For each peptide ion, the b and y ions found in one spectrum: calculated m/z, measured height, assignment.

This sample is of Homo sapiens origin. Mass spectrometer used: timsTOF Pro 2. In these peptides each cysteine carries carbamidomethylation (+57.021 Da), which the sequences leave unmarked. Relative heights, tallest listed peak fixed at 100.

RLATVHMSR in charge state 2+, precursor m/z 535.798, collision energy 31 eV
530.250=78 y4+; 541.346=100 b5+; 629.319=62 y5+; 678.405=36 b6+
730.366=71 y6+; 801.404=46 y7+; 914.488=52 y8+

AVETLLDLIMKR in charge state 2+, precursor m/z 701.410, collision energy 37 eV
660.423=96 y5+; 775.449=100 y6+; 888.534=10 y7+; 968.566=72 b9+
1001.618=77 y8+; 1231.708=46 y10+

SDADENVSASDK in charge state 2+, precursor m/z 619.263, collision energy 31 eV
420.209=32 y4+; 507.241=55 y5+; 518.173=21 b5+; 606.309=72 y6+
632.216=55 b6+; 720.352=100 y7+; 731.284=55 b7+; 849.395=57 y8+
964.422=67 y9+; 1035.459=34 y10+

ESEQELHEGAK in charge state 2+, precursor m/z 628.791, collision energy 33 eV
275.171=100 y3+; 404.214=87 y4+; 541.273=93 y5+; 654.357=58 y6+
716.310=66 b6+; 783.400=54 y7+; 911.458=86 y8+; 1040.501=46 y9+
1110.470=48 b10+; 1127.533=34 y10+

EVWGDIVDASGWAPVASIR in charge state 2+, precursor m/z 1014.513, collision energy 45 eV
375.235=100 y3+; 446.272=67 y4+; 587.246=68 b5+; 642.393=62 y6+
700.330=59 b6+; 713.430=53 y7+; 799.398=53 b7+; 956.531=56 y9+
985.463=38 b9+; 1043.563=56 y10+; 1229.627=39 y12+; 1328.696=52 y13+

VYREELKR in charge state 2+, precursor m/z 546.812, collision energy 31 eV
416.298=100 y3+; 545.341=60 y4+; 548.283=35 b4+; 674.383=72 y5+
677.325=98 b5+; 790.409=68 b6+; 918.504=80 b7+

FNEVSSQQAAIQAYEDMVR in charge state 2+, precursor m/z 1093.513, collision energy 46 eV
391.161=33 b3+; 490.230=29 b4+; 520.255=23 y4+; 577.262=44 b5+
649.297=77 y5+; 664.294=23 b6+; 792.352=26 b7+; 812.361=46 y6+
883.398=47 y7+; 920.411=54 b8+; 991.448=31 b9+; 1011.456=38 y8+
1062.485=43 b10+; 1124.541=17 y9+; 1175.569=34 b11+; 1195.578=21 y10+
1266.615=100 y11+; 1394.673=23 y12+; 1609.764=29 y14+

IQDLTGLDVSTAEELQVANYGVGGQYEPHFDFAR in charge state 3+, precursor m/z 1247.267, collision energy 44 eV
357.177=70 b3+; 571.309=62 b5+; 655.320=74 y5+; 741.414=100 b7+
790.368=61 y14++; 856.441=55 b8+; 889.432=42 y7+; 955.509=65 b9+
1018.474=84 y8+; 1042.542=33 b10+; 1078.003=60 y19++; 1143.589=36 b11+
1585.247=64 y29++

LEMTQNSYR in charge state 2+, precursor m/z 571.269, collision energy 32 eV
539.257=100 y4+; 667.316=56 y5+; 768.363=62 y6+; 899.404=74 y7+
1028.447=28 y8+

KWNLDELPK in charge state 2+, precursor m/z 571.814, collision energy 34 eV
244.166=79 y2+; 315.182=84 b2+; 357.250=81 y3+; 429.224=52 b3+
486.292=40 y4+; 601.319=53 y5+; 657.336=100 b5+; 714.403=60 y6+
786.378=20 b6+; 828.446=74 y7+; 899.462=40 b7+; 996.515=63 b8+
1014.525=69 y8+

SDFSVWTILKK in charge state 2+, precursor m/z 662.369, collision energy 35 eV
350.135=84 b3+; 388.292=14 y3+; 501.376=35 y4+; 788.503=100 y6+
887.571=33 y7+; 974.603=41 y8+; 1236.699=50 y10+

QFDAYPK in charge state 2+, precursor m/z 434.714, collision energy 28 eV
244.166=99 y2+; 407.229=79 y3+; 478.266=30 y4+; 593.293=86 y5+
625.262=100 b5+; 740.361=78 y6+

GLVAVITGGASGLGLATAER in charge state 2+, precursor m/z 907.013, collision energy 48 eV
270.181=43 b3+; 341.218=62 b4+; 440.287=100 b5+; 547.283=35 y5+
553.371=72 b6+; 654.419=52 b7+; 717.389=35 y7+; 839.499=33 b10+
887.495=72 y9+; 974.527=67 y10+; 983.552=44 b12+; 1045.564=65 y11+
1102.585=34 y12+; 1159.607=43 y13+; 1260.654=36 y14+; 1373.738=42 y15+
1472.807=56 y16+; 1543.844=46 y17+